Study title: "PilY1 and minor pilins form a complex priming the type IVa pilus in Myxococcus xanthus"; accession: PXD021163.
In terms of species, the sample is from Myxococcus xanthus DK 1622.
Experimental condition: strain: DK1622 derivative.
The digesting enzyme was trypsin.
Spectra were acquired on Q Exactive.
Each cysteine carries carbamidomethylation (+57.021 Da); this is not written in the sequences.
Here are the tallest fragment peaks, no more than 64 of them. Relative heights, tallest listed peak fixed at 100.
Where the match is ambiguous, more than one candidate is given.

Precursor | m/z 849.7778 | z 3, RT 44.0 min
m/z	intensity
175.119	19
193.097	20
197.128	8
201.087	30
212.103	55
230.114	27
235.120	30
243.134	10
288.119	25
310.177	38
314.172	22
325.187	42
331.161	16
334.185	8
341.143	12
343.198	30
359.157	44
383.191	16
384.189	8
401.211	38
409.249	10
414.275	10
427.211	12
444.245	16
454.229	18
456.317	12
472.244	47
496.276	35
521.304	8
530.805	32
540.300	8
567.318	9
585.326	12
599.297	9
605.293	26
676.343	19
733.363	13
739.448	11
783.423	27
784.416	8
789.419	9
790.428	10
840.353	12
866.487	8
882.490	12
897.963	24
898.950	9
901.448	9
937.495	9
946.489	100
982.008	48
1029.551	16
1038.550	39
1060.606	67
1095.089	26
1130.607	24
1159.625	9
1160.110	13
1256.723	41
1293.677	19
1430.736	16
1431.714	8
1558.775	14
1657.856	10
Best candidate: ASAELLAPHVQHYTFVSSISVYK 99%
Error: -2.1 ppm
Share of listed intensity explained: 62%
Backbone bonds with an ion: 17 of 22
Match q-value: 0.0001
Precursor neutral mass: 2546.312 Da
Residues whose order the peaks leave open: A1-A3, S17-I19, Y22-K23
Interpreted peaks: {"946.489": "y16++", "212.103": "b3-H2O", "982.008": "y17++", "472.244": "b5", "359.157": "b4", "1038.550": "y18++", "310.177": "y2", "496.276": "y4", "235.120": "int. PH", "201.087": "int. AE", "230.114": "b3", "783.423": "y7", "1095.089": "y19++", "288.119": "int. SAE", "1130.607": "y10", "897.963": "y15++", "314.172": "int. AEL", "1293.677": "y11", "454.229": "b5-H2O", "1430.736": "y12", "1029.551": "y9", "331.161": "a4", "444.245": "a5", "1558.775": "y13", "882.490": "y8", "585.326": "b6", "341.143": "b4-H2O", "1657.856": "y14", "409.249": "y3", "243.134": "int. EL", "1159.625": "y20++", "937.495": "y16-H2O++", "567.318": "b6-H2O", "334.185": "int. PHV"}